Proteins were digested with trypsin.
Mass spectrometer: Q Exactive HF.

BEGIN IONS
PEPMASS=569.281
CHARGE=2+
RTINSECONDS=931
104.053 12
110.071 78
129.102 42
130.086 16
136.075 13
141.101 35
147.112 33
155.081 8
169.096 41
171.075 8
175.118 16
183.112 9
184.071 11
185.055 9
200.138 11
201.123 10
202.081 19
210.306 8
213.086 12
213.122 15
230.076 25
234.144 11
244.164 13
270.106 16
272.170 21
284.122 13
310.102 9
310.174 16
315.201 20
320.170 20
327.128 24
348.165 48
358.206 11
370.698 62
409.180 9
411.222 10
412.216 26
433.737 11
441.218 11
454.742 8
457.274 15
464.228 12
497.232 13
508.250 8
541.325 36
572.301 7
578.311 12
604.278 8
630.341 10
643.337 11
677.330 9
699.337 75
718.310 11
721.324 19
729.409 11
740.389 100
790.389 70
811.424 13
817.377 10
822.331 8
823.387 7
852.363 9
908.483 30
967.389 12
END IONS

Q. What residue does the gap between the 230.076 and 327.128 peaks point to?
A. A difference of 97.052 is observed; it matches proline (P), residue mass 97.053.

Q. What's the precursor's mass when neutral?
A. Computed: 1136.547 Da. Method: (m/z − 1.00728) × 2.

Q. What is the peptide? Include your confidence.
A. NDPAPADVNPK
Estimated confidence: 99%

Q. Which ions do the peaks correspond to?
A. y7 at 740.389; y7++ at 370.698; y1-H2O at 129.102; y1 at 147.112; y9 at 908.483; b2 at 230.076; b3 at 327.128; a2 at 202.081; y1-NH3 at 130.086; y4 at 457.274; internal DPA at 284.122; y8 at 811.424; internal PADVN at 497.232; y2 at 244.164; y6 at 643.337; y3 at 358.206; b3-NH3 at 310.102; y9++ at 454.742; y5 at 572.301
Probable second peptide in the scan: GDVHVSVEPAK, 2+, precursor 569.30. Ions: y3 at 315.201; b4 at 409.180; b5 at 508.250; y6 at 630.341; y7 at 729.409; b8 at 823.387